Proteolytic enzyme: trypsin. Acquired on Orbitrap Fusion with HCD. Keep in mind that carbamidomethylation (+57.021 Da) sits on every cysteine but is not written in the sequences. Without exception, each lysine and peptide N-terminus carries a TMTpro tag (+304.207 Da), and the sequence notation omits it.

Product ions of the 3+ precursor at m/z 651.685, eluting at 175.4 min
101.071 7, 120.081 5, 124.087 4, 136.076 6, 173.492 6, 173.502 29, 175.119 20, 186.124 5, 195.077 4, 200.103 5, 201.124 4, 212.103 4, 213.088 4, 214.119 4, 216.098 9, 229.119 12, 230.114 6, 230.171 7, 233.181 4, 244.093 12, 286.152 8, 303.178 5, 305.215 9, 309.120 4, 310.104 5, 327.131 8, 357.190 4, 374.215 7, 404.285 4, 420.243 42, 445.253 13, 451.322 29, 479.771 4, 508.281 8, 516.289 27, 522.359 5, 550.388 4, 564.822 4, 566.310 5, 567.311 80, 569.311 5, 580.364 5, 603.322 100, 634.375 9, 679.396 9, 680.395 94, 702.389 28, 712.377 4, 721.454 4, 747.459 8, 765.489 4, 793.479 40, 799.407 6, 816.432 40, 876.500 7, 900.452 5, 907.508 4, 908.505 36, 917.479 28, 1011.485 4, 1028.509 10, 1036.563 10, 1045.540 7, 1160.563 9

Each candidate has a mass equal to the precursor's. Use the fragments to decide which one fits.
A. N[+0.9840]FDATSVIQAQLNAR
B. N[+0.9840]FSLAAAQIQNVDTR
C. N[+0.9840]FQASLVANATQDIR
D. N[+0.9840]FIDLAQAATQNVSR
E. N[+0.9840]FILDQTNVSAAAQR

Option E. How many b and y ions does each candidate match? 3 for A, 3 for B, 3 for C, 7 for D and 17 for E.

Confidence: very high
Peaks accounted for:
- 175.119: y1
- 303.178: y2
- 374.215: y3
- 445.253: y4
- 516.289: y5
- 603.322: y6
- 702.389: y7
- 816.432: y8
- 917.479: y9
- 1045.540: y10
- 1160.563: y11
- 420.243: b1
- 567.311: b2
- 680.395: b3
- 793.479: b4
- 908.505: b5
- 1036.563: b6
- 286.152: y2-NH3
- 357.190: y3-NH3
- 799.407: y8-NH3
- 900.452: y9-NH3
- 1028.509: y10-NH3
- 765.489: a4
- 186.124: int(NV-CO)
- 200.103: int(AQ)
- 201.124: int(LD-CO)
- 212.103: int(QT-H2O)
- 214.119: int(NV)
- 216.098: int(TN)
- 229.119: int(LD)
- 230.114: int(QT)
- 244.093: int(DQ)
- 101.071: imm(Q)
- 120.081: imm(F)
- 305.215: cleaved tag